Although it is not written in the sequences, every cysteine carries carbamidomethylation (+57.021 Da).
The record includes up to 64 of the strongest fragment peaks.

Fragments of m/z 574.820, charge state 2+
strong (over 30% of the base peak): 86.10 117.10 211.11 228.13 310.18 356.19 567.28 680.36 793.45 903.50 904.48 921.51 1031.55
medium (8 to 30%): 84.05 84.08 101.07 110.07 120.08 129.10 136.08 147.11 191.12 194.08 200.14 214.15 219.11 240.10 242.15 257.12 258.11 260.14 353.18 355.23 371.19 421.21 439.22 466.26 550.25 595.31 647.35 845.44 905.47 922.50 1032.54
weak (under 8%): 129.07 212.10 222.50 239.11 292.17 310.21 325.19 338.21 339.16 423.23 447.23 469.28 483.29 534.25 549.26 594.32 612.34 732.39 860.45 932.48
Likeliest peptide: VQQILQEYK
Conf.: very strong, 99%
PTMs: none
Intensity explained: 78%
Cleavages seen: 7 of 8
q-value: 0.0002
Protein's organism: Sordaria macrospora
Precursor neutral mass: 1147.625 Da
Residues whose order the peaks leave open: V1-Q2
What each peak is: 84.05 = imm E-18, 84.08 = imm K-17, 86.10 = imm L/I, 101.07 = imm Q, 129.10 = y1-18, 136.08 = imm Y, 147.11 = y1, 200.14 = a2, 211.11 = b2-17, 214.15 = internal-QI-28, 228.13 = b2, 240.10 = internal-QE-18, 242.15 = internal-QI, 257.12 = internal-QQ, 258.11 = internal-QE, 292.17 = y2-18, 310.18 = y2, 339.16 = b3-17, 353.18 = internal-LQE-18, 355.23 = internal-QIL, 356.19 = b3, 371.19 = internal-LQE, 421.21 = y3-18, 439.22 = y3, 469.28 = b4, 483.29 = internal-QQIL, 534.25 = internal-LQEY, 549.26 = y4-18, 550.25 = y4-17, 567.28 = y4, 680.36 = y5, 793.45 = y6, 903.50 = y7-18, 904.48 = y7-17, 921.51 = y7, 1031.55 = y8-18, 1032.54 = y8-17

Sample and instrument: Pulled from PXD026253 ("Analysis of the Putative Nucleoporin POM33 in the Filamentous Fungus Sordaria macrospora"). Sample species: Sordaria macrospora. The sample was digested using trypsin. MS used: Q Exactive HF. Fragment peaks have been charge-reduced to 1+ wherever their charge could be determined.